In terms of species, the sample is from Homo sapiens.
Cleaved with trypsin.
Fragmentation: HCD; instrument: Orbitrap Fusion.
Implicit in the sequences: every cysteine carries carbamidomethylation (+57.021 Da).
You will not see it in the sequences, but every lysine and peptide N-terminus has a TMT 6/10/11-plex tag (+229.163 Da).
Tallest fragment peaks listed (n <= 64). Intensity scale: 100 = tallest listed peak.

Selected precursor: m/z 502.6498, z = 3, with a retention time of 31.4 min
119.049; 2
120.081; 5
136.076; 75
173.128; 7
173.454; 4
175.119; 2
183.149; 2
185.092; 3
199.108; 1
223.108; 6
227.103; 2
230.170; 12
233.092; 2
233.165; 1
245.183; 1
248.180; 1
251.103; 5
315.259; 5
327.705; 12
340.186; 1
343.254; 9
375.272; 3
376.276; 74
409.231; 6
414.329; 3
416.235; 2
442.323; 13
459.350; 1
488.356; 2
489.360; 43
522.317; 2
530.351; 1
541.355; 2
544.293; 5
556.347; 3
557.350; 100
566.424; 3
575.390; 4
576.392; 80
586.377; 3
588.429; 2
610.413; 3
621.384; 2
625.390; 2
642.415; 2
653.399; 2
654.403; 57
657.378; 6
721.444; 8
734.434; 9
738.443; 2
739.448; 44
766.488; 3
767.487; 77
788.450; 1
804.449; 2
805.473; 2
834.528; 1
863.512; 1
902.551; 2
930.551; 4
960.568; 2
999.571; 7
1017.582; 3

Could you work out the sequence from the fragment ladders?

The precursor at m/z 502.6498, charge 3+, has a neutral mass of 1504.928 Da.

y series, read from the C-terminus, starting from water plus a proton (19.018):
y1 376.276: +357.258 = K(+229.16)
y2 489.360: +113.084 = L/I
y3 576.392: +87.032 = S
Difference between MH+ and the last y ion: 929.54 = an open gap

b ions: N-terminus first, starting mass one proton (1.007):
b1 343.254: +342.247 = L/I with the terminal +229.16
b2 442.323: +99.069 = V
b3 557.350: +115.027 = D
b4 654.403: +97.053 = P
b5 767.487: +113.084 = L/I
b6 930.551: +163.064 = Y
b7 1017.582: +87.031 = S
(MH+ - H2O) less the final b ion: 470.34 = a gap consistent with K(+229.16) + L/I

LVDPLYSIK, calculated mass 1504.927 Da, is the peptide that was matched. Caveat: nothing in these steps tells L from I.

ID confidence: 0.99
Fragment matches: 376.276 y1 | 489.360 y2 | 245.183 y2(2+) | 576.392 y3 | 343.254 b1 | 442.323 b2 | 557.350 b3 | 654.403 b4 | 767.487 b5 | 930.551 b6 | 1017.582 b7 | 721.444 y4-18 | 834.528 y5-18 | 999.571 b7-18 | 315.259 a1 | 414.329 a2 | 902.551 a6 | 223.108 internal-YS-28 | 233.092 internal-YS-18 | 251.103 internal-YS | 136.076 imm. Y | 230.170 whole tag